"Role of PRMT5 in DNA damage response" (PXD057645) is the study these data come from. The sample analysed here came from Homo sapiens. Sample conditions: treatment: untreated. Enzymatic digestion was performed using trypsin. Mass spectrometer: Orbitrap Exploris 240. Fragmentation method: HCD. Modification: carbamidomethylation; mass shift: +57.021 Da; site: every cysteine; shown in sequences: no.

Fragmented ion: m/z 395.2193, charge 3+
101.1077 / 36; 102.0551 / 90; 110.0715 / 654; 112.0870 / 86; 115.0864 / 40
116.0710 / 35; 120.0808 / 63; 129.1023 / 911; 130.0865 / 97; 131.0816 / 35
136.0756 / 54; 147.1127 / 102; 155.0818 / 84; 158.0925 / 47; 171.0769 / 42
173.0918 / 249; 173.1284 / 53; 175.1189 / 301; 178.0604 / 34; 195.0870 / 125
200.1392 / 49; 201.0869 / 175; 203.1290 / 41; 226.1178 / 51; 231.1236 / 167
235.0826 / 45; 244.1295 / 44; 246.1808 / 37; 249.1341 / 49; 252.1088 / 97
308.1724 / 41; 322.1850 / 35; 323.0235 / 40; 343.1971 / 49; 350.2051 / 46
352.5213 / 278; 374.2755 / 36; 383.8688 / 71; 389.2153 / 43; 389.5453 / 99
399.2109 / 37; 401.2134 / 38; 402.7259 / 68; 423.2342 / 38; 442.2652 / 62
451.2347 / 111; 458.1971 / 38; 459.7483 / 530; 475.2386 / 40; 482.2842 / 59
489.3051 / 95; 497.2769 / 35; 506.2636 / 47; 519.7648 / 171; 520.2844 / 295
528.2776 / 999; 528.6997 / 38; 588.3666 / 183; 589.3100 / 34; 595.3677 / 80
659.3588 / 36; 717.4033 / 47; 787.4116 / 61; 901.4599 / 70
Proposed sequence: KHNQRPTFR, very high
Modifications: none; Molecular formula: C51H82N20O13; Precursor error: -0.8 ppm; Share of listed intensity explained: 54%; Taxon: Homo sapiens; Neutral mass: 1182.636 Da; Residues the ladder does not order: Q4-R5
Peak assignments: 101.11 [a1] | 110.07 [immonium H] | 112.09 [immonium R-17] | 120.08 [immonium F] | 158.09 [y1-17] | 175.12 [y1] | 249.13 [b2-17] | 252.11 [internal HN] | 322.19 [y2] | 352.52 [y8^3] | 389.22 [p-18^3] | 389.55 [p-17^3] | 399.21 [internal NQR] | 402.73 [y6^2] | 423.23 [y3] | 451.23 [y7-17^2] | 459.75 [y7^2] | 519.76 [y8-17^2] | 520.28 [y4] | 528.28 [y8^2] | 659.36 [y5-17] | 787.41 [y6-17] | 901.46 [y7-17]